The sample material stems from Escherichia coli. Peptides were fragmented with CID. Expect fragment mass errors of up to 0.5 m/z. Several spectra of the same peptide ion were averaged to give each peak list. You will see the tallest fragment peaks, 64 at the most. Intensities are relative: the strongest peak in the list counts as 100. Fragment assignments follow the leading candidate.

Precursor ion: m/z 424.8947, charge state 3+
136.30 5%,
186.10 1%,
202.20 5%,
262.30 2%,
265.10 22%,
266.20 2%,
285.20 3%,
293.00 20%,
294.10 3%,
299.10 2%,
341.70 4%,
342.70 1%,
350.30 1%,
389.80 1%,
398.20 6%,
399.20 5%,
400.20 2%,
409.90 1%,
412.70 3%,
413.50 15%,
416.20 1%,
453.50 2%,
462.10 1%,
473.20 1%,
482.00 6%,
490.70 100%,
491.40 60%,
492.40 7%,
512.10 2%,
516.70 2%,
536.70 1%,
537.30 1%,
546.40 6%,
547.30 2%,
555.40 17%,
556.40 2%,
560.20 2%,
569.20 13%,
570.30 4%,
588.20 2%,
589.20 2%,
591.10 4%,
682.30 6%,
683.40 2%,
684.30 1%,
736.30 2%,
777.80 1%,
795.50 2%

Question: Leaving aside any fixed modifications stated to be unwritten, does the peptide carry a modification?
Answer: No modifications to list.

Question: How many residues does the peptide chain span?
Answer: Residues: 11.

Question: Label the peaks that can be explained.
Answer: 490.70 [y9++]; 265.10 [a2]; 293.00 [b2]; 555.40 [y10++]; 569.20 [y5]; 398.20 [y7++]; 682.30 [y6]; 570.30 [y5 isotope]; 591.10 [b5]; 341.70 [y6++]; 285.20 [y5++]; 683.40 [y6 isotope]

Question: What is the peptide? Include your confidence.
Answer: YEGQIIGIHSR - 99%

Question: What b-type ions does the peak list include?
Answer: b2 and b5.

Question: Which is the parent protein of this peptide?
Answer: Large ribosomal subunit assembly factor BipA (bipA, P0DTT0), residues 519 to 529.